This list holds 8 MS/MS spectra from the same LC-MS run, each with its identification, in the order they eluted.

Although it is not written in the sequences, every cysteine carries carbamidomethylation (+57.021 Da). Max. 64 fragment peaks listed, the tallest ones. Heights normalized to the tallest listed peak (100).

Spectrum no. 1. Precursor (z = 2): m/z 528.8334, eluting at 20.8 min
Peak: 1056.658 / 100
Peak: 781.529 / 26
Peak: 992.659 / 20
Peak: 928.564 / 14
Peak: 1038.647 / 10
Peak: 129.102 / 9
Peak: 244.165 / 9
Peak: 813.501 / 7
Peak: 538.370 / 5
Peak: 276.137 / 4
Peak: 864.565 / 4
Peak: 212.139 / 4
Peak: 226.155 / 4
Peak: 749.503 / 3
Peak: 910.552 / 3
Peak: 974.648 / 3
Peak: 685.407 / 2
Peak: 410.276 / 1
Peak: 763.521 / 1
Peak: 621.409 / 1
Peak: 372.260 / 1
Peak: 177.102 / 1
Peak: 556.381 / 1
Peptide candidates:
1. KM[Oxidation]PKALKPK	99%
Fragment annotation: 129.102 is y1-H2O; 212.139 is b2-CH4SO; 226.155 is y2-H2O; 244.165 is y2; 276.137 is b2; 372.260 is y3; 410.276 is int PKAL; 538.370 is int PKALK; 556.381 is y5; 621.409 is b6-CH4SO; 685.407 is b6; 749.503 is b7-CH4SO; 781.529 is y7; 813.501 is b7; 864.565 is y8-CH4SO; 910.552 is b8; 928.564 is y8; 1056.658 is parent

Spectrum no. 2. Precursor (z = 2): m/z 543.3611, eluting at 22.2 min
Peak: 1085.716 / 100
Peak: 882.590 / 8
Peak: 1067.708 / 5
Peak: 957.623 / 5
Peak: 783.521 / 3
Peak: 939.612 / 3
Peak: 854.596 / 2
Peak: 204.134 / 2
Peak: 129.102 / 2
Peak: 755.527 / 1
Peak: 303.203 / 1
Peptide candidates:
1. RTKKVGIVGK	90%
2. KRKSVLAVGK	5%
More than one sequence is compatible with the scan.
Fragment annotation (best match): 129.102 is y1-H2O; 204.134 is y2; 303.203 is y3; 755.527 is a7; 783.521 is b7; 854.596 is a8; 882.590 is b8; 939.612 is b9; 1085.716 is parent

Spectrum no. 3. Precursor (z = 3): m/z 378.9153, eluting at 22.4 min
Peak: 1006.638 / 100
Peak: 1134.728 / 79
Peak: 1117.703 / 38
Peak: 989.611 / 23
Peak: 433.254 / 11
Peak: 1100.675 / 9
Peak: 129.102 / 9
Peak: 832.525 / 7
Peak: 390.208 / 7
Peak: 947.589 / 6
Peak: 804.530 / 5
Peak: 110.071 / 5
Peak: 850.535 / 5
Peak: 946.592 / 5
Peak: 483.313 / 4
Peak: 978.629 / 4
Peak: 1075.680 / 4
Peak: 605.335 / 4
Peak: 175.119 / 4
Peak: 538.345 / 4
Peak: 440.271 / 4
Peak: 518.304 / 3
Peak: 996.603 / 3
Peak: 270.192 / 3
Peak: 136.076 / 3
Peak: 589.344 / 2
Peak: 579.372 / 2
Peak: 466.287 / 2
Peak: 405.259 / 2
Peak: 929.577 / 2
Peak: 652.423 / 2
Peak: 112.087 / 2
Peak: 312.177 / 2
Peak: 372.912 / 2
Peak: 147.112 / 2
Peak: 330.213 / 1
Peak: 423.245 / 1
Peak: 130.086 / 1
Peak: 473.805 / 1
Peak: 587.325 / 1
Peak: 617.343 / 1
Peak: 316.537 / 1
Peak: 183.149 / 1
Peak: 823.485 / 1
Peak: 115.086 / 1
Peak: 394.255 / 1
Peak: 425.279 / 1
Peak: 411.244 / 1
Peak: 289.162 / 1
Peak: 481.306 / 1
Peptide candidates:
1. RLGRLVHRK	90%
Fragment annotation: 110.071 is Imm-H; 112.087 is Imm-R-NH3; 129.102 is y1-H2O; 130.086 is y1-NH3; 147.112 is y1; 270.192 is b2; 372.912 is parent-H2O 3+; 423.245 is y3-NH3; 440.271 is y3; 466.287 is b4-NH3; 481.306 is y8-NH3 2+; 483.313 is b4; 579.372 is b5-NH3; 652.423 is y5; 804.530 is a7; 832.525 is b7; 978.629 is y8; 1134.728 is parent

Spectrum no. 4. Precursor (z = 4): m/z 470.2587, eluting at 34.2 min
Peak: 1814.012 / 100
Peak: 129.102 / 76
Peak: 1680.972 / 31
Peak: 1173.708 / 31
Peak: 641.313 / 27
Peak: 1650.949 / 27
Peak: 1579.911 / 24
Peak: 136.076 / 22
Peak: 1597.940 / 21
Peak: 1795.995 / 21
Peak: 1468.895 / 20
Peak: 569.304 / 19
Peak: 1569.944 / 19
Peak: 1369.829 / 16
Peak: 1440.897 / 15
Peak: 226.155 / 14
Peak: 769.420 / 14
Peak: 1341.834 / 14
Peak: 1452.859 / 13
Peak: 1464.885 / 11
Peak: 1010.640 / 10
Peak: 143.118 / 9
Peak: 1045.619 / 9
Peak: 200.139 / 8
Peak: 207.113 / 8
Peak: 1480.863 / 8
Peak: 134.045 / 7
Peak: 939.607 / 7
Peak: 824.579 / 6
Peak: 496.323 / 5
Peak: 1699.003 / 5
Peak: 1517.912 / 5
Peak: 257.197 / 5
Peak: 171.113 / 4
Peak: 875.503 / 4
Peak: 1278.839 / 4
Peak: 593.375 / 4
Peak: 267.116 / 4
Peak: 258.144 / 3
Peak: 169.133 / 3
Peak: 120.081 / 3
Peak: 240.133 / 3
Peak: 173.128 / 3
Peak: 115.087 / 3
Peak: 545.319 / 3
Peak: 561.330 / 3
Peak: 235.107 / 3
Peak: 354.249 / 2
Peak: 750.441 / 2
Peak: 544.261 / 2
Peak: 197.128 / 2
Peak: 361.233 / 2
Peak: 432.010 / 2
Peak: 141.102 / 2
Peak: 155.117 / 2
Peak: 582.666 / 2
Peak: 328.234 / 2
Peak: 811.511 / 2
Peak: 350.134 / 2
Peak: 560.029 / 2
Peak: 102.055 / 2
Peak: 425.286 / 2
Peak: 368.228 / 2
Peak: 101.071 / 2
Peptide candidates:
1. YADKRIKVAKPVVEM[Oxidation]D	99%
Fragment annotation: 102.055 is Imm-E; 134.045 is y1; 136.076 is Imm-Y; 207.113 is a2; 235.107 is b2; 350.134 is b3; 544.261 is y5-CH4SO; 641.313 is y6-CH4SO; 875.503 is b7; 1045.619 is b9; 1173.708 is b10; 1341.834 is a12; 1369.829 is b12; 1440.897 is a13; 1464.885 is y13-CH4SO; 1468.895 is b13; 1569.944 is a14; 1579.911 is y14-CH4SO; 1597.940 is b14; 1650.949 is y15-CH4SO; 1680.972 is b15-CH4SO

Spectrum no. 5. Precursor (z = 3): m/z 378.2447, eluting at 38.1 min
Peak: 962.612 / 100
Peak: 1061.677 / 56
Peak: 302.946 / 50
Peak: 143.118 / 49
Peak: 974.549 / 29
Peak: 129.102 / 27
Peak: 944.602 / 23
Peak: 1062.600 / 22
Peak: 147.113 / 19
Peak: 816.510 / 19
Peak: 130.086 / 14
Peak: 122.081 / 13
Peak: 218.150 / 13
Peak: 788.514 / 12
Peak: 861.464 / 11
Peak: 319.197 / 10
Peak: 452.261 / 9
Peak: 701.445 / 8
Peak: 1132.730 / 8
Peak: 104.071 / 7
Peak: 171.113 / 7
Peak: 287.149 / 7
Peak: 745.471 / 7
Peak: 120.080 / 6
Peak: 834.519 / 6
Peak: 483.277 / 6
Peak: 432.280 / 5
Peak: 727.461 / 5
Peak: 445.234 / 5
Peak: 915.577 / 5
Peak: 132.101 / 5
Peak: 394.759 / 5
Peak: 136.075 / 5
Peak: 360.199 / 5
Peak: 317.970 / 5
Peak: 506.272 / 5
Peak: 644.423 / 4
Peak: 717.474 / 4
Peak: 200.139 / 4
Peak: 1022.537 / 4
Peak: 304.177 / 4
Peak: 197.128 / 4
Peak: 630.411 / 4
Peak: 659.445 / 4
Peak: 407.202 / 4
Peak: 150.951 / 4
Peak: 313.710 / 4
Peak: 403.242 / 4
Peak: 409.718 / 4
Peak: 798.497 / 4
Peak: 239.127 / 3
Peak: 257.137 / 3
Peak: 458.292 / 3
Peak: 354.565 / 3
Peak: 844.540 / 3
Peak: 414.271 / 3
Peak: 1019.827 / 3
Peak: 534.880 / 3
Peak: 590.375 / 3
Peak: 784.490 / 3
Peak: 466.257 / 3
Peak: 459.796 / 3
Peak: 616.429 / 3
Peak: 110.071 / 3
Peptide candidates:
1. AVFRVKLTAK	99%
Fragment annotation: 120.080 is Imm-F; 129.102 is y1-H2O; 130.086 is y1-NH3; 143.118 is a2; 147.113 is y1; 171.113 is b2; 200.139 is y2-H2O; 218.150 is y2; 304.177 is int FR; 319.197 is y3; 354.565 is y9 3+; 403.242 is int VFR; 414.271 is y4-H2O; 432.280 is y4; 458.292 is b8 2+; 659.445 is y6; 701.445 is b6; 915.577 is b8; 944.602 is y8-H2O; 962.612 is y8; 1061.677 is y9

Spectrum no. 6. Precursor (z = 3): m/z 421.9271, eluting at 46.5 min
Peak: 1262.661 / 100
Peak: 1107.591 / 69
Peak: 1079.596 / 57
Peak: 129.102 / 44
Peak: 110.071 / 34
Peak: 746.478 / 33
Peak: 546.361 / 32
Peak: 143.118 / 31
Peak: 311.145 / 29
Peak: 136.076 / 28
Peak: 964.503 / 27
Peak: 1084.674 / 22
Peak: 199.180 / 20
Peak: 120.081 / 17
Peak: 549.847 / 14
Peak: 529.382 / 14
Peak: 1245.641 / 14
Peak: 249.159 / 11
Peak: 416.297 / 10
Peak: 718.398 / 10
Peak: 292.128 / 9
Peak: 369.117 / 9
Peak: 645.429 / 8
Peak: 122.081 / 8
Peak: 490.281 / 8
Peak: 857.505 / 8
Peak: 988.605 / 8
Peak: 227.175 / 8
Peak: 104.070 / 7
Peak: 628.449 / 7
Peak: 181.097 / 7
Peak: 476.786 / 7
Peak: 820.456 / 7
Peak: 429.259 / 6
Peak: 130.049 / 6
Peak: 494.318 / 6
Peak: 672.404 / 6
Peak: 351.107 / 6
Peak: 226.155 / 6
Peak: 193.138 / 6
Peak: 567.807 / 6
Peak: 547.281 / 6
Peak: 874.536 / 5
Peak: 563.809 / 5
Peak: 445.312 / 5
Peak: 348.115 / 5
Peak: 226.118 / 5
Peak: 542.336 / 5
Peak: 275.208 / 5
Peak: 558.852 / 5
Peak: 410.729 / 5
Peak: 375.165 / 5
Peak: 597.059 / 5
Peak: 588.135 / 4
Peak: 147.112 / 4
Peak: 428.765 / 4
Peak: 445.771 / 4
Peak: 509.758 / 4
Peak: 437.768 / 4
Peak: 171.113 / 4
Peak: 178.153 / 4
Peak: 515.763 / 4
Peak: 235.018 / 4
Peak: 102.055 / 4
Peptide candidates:
1. ILYQTVTGLKK	99%
Fragment annotation: 129.102 is y1-H2O; 136.076 is Imm-Y; 147.112 is y1; 199.180 is a2; 227.175 is b2; 275.208 is y2; 428.765 is y8-H2O 2+; 429.259 is y8-NH3 2+; 437.768 is y8 2+; 445.312 is y4; 546.361 is y5; 645.429 is y6; 746.478 is y7; 857.505 is y8-NH3; 874.536 is y8

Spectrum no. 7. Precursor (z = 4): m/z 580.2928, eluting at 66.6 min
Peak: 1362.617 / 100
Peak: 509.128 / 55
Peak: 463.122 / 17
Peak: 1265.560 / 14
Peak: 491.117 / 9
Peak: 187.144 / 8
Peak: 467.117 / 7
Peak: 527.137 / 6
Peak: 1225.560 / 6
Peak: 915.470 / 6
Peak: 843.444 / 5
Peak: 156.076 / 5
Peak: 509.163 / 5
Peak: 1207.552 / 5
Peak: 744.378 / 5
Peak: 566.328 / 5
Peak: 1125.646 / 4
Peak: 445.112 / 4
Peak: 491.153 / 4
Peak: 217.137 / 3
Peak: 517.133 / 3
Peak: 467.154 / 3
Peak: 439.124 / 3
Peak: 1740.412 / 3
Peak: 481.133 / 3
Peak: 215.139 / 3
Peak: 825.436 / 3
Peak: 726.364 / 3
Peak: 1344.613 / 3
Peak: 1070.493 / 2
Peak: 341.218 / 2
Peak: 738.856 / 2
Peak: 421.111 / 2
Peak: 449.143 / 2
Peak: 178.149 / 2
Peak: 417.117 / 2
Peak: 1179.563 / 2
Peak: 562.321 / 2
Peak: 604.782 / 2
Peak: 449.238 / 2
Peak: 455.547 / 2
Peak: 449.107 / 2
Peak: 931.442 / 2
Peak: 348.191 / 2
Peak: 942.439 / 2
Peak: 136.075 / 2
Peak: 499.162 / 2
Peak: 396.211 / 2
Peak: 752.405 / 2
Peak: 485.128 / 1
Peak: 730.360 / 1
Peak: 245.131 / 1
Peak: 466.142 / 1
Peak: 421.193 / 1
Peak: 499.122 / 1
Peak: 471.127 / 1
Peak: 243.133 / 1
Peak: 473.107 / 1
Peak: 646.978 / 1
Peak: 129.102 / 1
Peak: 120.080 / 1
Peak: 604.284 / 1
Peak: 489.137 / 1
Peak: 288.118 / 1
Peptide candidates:
1. TILETGEVIPPMKEFPDQHH	90%
Fragment annotation: 120.080 is Imm-F; 156.076 is y1; 187.144 is a2; 215.139 is b2; 243.133 is int LE; 288.118 is int ETG; 421.193 is y3; 726.364 is b7-H2O; 730.360 is int PPMKEF; 744.378 is b7; 825.436 is b8-H2O; 843.444 is b8; 931.442 is y16 2+; 1265.560 is y10; 1344.613 is y11-H2O; 1362.617 is y11

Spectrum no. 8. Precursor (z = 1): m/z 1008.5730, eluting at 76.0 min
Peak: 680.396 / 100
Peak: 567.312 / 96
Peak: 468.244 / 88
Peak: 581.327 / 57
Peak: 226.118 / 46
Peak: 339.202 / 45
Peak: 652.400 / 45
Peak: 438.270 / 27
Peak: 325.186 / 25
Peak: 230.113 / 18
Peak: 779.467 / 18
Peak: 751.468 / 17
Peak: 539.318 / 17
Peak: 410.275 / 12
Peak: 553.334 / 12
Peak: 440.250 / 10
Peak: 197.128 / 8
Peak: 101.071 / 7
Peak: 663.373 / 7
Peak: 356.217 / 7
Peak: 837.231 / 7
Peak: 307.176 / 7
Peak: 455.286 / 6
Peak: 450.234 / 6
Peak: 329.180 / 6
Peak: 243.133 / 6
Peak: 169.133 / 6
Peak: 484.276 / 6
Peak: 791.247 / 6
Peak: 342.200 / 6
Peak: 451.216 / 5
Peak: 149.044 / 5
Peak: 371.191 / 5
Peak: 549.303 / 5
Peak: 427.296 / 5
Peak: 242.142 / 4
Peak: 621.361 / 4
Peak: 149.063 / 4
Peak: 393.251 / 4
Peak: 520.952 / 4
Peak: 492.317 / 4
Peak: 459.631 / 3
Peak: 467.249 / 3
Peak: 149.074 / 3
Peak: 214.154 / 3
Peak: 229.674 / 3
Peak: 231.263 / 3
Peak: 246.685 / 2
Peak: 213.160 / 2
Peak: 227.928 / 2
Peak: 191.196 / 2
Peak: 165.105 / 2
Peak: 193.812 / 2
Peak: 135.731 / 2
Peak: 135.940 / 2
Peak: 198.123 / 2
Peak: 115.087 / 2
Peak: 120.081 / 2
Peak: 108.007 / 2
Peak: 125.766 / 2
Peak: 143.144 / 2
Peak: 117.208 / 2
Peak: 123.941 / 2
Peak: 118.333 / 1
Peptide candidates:
1. VPQLEIVPN	99%
Fragment annotation: 101.071 is Imm-Q; 169.133 is a2; 197.128 is b2; 230.113 is y2; 325.186 is b3; 329.180 is y3; 339.202 is int PQL; 342.200 is int EIV; 356.217 is int LEI; 371.191 is int QLE; 410.275 is a4; 438.270 is b4; 455.286 is int LEIV; 468.244 is int PQLE; 484.276 is int QLEI; 539.318 is a5; 549.303 is b5-H2O; 567.312 is b5; 581.327 is int PQLEI; 652.400 is a6; 663.373 is b6-NH3; 680.396 is b6; 751.468 is a7; 779.467 is b7

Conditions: The material is from Homo sapiens. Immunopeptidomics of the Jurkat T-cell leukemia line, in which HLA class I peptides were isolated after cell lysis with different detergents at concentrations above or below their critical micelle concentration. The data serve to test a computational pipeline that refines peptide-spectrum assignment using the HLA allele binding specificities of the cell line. Experimental condition: strain: Jurkat; material: cells; health: T-cell acute lymphoblastic leukemia; treatment: lysis with sodium deoxycholate; dose: 0.25% (w/v); extract: HLA class I immunoprecipitation (W6/32); fraction: pooled odd fractions. No protease digestion was performed before the peptides were measured. Acquired on Orbitrap Fusion Lumos.